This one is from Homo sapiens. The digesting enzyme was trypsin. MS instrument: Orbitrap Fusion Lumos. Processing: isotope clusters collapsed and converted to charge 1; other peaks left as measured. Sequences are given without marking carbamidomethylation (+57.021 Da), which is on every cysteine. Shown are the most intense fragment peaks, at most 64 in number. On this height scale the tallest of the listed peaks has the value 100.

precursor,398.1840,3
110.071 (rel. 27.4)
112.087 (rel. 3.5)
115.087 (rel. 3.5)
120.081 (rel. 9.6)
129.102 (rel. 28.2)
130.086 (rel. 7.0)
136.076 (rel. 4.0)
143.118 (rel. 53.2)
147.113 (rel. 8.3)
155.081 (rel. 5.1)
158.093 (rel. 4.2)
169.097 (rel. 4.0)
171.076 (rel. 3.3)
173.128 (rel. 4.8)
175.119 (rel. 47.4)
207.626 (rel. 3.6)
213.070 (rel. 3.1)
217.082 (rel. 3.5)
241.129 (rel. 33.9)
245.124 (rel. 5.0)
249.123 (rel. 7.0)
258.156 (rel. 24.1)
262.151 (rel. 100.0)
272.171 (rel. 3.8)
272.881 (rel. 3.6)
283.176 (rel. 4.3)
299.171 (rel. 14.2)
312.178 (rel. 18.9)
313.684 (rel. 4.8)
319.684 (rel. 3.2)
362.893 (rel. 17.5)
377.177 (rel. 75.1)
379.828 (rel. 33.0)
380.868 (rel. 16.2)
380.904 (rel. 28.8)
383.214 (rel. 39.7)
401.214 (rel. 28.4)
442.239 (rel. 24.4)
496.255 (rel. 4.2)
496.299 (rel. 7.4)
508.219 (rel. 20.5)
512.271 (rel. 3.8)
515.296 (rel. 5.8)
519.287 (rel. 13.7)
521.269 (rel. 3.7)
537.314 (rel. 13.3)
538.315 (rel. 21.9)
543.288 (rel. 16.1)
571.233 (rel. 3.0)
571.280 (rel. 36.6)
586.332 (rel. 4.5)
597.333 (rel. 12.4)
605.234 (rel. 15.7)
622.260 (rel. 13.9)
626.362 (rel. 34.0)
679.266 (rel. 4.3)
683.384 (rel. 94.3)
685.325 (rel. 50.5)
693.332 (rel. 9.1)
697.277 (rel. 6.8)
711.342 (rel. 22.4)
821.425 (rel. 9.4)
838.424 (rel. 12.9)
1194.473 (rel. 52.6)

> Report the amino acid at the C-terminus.
Residue: arginine (R).

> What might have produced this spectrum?
TRPSENMDSR (0.99)

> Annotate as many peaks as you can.
112.087 [immonium R-NH3]; 158.093 [y1-NH3]; 175.119 [y1]; 241.129 [b2-NH3]; 245.124 [y2-NH3]; 258.156 [b2]; 262.151 [y2]; 377.177 [y3]; 442.239 [b4]; 508.219 [y4]; 543.288 [a5]; 571.280 [b5]; 605.234 [y5-NH3]; 622.260 [y5]; 685.325 [b6]

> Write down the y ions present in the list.
y1, y2, y3, y4 and y5.

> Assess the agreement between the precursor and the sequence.
Expected m/z 398.1840; deviation -0.1 ppm.

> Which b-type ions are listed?
b2, b4, b5 and b6.